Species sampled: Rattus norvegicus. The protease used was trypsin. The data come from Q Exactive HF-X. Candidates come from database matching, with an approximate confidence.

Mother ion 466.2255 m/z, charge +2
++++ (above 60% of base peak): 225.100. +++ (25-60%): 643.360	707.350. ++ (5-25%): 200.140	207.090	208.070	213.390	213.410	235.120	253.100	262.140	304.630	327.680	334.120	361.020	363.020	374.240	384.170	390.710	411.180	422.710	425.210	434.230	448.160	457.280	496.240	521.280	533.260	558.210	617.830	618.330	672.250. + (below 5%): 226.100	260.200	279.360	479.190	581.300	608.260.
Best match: SHWM[Oxidation]NIK - favoured, 75%; else SHWM[Oxidation]NLK - outside chance, 20%
Mass alone cannot separate the I and L versions.
Observed mass: 930.436 Da
Peak identities (top candidate): 207.090 is b2-H2O, 225.100 is b2, 260.200 is y2, 334.120 is int WM[Oxidation], 374.240 is y3, 384.170 is b6-H2O 2+, 390.710 is y6-CH4SO 2+, 411.180 is b3, 422.710 is y6 2+, 434.230 is p-CH4SO 2+, 457.280 is y4-CH4SO, 521.280 is y4, 558.210 is b4, 608.260 is b5-CH4SO, 643.360 is y5-CH4SO, 672.250 is b5, 707.350 is y5